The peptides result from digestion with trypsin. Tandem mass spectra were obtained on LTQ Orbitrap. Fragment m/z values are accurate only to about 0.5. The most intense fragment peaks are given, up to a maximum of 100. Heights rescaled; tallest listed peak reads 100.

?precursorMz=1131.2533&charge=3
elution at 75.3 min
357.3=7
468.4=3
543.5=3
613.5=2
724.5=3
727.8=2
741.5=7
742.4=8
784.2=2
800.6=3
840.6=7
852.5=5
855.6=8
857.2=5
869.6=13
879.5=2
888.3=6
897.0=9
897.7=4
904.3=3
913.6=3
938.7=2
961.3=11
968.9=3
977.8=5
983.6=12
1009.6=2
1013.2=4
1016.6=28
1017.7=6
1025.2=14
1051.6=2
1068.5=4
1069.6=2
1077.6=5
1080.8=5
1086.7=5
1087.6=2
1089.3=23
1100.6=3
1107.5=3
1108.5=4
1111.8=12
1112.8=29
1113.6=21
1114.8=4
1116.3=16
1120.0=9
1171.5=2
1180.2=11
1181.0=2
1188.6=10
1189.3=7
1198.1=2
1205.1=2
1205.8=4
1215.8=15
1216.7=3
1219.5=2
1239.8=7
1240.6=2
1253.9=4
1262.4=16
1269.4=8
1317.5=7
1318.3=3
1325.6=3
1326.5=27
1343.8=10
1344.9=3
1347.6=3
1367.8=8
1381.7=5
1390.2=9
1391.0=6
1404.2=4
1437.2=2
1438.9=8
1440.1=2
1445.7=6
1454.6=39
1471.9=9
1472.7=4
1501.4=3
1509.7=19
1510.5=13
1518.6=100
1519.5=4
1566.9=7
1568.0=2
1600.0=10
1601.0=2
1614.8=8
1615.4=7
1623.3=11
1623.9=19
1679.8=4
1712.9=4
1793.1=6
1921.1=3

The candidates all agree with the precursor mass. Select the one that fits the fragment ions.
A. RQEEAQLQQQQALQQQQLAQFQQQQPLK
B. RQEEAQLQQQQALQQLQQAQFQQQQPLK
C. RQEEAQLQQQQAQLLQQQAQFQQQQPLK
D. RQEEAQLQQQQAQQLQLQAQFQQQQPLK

Pick C, RQEEAQLQQQQAQLLQQQAQFQQQQPLK.

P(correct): 99%
Identified fragments: y3 +PLK at 357.3; y5 +QQ at 613.5; y6 +Q at 741.5; y7 +Q at 869.6; y8 +F at 1016.6; y10 +AQ at 1215.8; y11 +Q at 1343.8; y12 +Q at 1471.9; y13 +Q at 1600.0; y13(2+) at 800.6; y14(2+) +L at 857.2; y15(2+) +L at 913.6; y16(2+) +Q at 977.8; y17(2+) +A at 1013.2; y21(2+) at 1269.4; b4 at 543.5; b6 +AQ at 742.4; b7 +L at 855.6; b8 +Q at 983.6; b9 +Q at 1111.8; b10 +Q at 1239.8; b11 +Q at 1367.8; b12 +A at 1438.9; b14(2+) +QL at 840.6; b15 +L at 1793.1; b15(2+) at 897.0; b16 +Q at 1921.1; b16(2+) at 961.3; b17(2+) +Q at 1025.2; b18(2+) +Q at 1089.3; b20(2+) +AQ at 1188.6; b21(2+) +F at 1262.4; b22(2+) +Q at 1326.5; b24(2+) +QQ at 1454.6; b25(2+) +Q at 1518.6; b27(2+) +PL at 1623.3; y4-17 at 468.4; y7-17 at 852.5; y23(2+) or b23(2+) at 1390.2; b25-18(2+) or b25-17(2+) at 1509.7; y8 M+1 at 1017.7; y10 M+1 at 1216.7; b10 M+1 at 1240.6; y11 M+1 at 1344.9; b12 M+1 at 1440.1; y12 M+1 at 1472.7; y13 M+1 at 1601.0